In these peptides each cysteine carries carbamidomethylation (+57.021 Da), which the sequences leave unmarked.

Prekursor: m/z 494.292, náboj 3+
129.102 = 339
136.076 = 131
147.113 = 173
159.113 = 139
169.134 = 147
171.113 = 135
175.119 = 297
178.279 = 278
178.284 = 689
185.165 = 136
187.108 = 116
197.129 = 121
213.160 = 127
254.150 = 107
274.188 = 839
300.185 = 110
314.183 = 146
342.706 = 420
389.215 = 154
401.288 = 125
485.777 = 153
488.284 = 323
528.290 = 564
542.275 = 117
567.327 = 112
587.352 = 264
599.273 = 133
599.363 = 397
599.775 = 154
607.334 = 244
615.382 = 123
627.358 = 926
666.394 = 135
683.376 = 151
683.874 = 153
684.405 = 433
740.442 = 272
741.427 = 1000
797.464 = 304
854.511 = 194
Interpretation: GRVSQVLGPVVDVR (confidence 99%)
Mods: none; Cleavages seen: 9 of 13; Observed mass: 1479.854 Da
Explained peaks:
- 159.113: int(VS-28)
- 169.134: int(PV-28)
- 171.113: int(LG)
- 175.119: y1
- 185.165: int(VL-28)
- 187.108: int(VS)
- 197.129: int(PV)
- 213.160: int(VL)
- 254.150: int(GPV)
- 274.188: y2
- 314.183: b6(2+)
- 342.706: y6(2+)
- 389.215: y3
- 488.284: y4
- 528.290: b5
- 587.352: y5
- 599.363: a6
- 627.358: b6
- 666.394: y6-18
- 684.405: y6
- 740.442: b7
- 741.427: y7
- 797.464: b8
- 854.511: y8

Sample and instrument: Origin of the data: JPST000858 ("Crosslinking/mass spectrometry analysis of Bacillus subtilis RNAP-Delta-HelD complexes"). Recorded for this sample: organism: Bacillus subtilis; material: purified RNA polymerase complex; genotype: RNAP from helD and rpoE (delta) deletion strain; treatment: none (RNAP alone); extract: SEC-enriched crosslinked peptides; fraction: SEC fraction 9. For digestion, trypsin was used. Run on Orbitrap Fusion Lumos.